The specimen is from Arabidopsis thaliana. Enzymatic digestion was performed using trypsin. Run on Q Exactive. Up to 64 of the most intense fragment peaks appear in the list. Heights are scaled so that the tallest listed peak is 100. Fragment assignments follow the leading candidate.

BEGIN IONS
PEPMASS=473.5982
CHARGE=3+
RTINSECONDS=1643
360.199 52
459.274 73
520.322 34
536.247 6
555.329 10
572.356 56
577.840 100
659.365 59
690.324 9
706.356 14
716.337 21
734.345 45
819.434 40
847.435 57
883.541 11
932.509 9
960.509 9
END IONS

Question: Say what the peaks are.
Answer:
* 577.840 = y10++
* 459.274 = y4
* 659.365 = y11++
* 847.435 = b7
* 572.356 = y5
* 360.199 = y3
* 734.345 = b6
* 819.434 = a7
* 520.322 = y9++
* 716.337 = b6-H2O
* 706.356 = a6
* 883.541 = y8
* 555.329 = y5-NH3
* 960.509 = b8
* 536.247 = b4

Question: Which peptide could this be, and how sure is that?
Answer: TYDRPTIIVANR
ID confidence: confident, 99%
Other contenders: none close

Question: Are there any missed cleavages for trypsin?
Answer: There are none.